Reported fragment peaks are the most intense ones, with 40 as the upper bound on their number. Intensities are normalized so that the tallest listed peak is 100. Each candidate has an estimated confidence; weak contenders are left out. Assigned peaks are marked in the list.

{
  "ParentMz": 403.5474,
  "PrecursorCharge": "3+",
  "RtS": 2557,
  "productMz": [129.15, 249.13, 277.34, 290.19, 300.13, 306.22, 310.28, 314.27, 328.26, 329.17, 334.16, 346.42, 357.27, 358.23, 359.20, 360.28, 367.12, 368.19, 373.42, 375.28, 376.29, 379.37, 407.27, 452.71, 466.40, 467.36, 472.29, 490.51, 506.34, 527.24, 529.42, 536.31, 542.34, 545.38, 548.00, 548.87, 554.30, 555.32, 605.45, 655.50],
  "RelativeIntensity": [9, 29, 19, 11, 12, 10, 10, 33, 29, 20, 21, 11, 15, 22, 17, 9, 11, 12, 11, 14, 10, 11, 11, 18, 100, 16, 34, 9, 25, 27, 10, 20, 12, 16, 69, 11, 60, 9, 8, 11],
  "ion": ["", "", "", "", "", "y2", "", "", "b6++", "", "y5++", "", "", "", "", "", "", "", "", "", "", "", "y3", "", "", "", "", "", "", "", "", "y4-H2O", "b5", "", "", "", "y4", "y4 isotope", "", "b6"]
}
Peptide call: KPGQMLFTMR, probable
Molecular formula: C53H89N15O13S2; Calculated monoisotopic mass: 1207.6206 Da; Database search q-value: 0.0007; Residues the ladder does not order: K1-M5, M9-R10

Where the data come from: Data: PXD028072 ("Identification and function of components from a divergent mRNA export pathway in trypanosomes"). Sampled organism(s): Trypanosoma cruzi Dm28c. Recorded for this sample: strain: Dm28c; genotype: wild type. The proteins had been digested by trypsin. MS used: LTQ Orbitrap XL ETD. Fragment m/z values are accurate only to about 0.5.